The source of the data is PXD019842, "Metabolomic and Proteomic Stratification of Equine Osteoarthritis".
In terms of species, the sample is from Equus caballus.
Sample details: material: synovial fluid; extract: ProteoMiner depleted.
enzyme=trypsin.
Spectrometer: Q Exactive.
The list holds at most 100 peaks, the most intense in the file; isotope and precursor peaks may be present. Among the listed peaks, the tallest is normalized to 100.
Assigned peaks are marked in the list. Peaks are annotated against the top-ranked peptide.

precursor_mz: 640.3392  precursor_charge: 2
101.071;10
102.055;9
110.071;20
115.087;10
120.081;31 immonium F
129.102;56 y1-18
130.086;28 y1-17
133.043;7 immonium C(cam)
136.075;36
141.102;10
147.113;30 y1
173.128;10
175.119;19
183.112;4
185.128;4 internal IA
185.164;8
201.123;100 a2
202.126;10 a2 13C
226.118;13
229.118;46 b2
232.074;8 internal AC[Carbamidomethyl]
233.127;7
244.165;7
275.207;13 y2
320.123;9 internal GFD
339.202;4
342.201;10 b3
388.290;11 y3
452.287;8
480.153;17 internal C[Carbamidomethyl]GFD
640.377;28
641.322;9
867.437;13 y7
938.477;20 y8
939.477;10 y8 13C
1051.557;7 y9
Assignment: DIIAC[Carbamidomethyl]GFDIKK
ID confidence: confident, 99%
Theoretical neutral mass: 1278.6642 Da
Mass error: -0.3 ppm
Explained intensity: 67%
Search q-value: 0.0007
From protein: Tryptophan--tRNA ligase, cytoplasmic (WARS1, A0A9L0R368)
Location: 216-226
Species: Equus caballus
Stretches of unproven order: D1-I2, C5-D8